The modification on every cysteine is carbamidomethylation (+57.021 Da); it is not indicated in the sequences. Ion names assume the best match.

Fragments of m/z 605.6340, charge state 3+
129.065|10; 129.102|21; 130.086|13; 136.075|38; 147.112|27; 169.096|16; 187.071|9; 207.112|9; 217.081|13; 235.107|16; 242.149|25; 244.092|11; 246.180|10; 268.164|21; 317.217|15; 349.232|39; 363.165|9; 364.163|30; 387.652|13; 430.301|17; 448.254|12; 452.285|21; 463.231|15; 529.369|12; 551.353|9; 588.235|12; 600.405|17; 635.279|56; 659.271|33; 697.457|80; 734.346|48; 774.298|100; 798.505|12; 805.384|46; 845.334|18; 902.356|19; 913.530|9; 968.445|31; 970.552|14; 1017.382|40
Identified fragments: y1 +K at 147.11; y2 +V at 246.18; y3 +A at 317.22; y4 +L at 430.30; y5 +V at 529.37; y6 +A at 600.41; y7 +P at 697.46; y7(2+) at 349.23; y8 +T at 798.51; y9 +D at 913.53; y10 +G at 970.55; b6 at 588.24; b7 +A at 659.27; b8 +D at 774.30; b8(2+) at 387.65; b9 +A at 845.33; b10 +G at 902.36; b11 +D at 1017.38; y1-18 at 129.10; y1-17 at 130.09; internal-GA at 129.07; internal-PA at 169.10; internal-AD at 187.07; internal-DT at 217.08; internal-GAD at 244.09; internal-PAV at 268.16; internal-PAVLA at 452.29; internal-PAVLAV at 551.35
Putative IDs: {"DDRGSGADAGDTPAVLAVK": 0.99}
Modifications: none
Molecular formula: C74H123N23O30
Calculated mass: 1813.8806 Da
Explained intensity: 65%
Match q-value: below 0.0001
From protein: Delta-aminolevulinic acid dehydratase (ALAD, A0A671XVW2)
Position in protein: 105-123
Taxon: Sparus aurata
Observed mass: 1813.880 Da
Order not shown by the fragments: D1-G6

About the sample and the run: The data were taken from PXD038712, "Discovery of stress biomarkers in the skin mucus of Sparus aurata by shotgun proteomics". Material from Sparus aurata was analysed. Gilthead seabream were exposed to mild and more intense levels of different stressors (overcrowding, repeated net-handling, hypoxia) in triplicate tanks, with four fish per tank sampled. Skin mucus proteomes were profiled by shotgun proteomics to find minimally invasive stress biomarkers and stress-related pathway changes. Conditions of this sample: material: skin mucus; treatment: hypoxia. The peptides come from proteins digested with trypsin. Spectra from Q Exactive.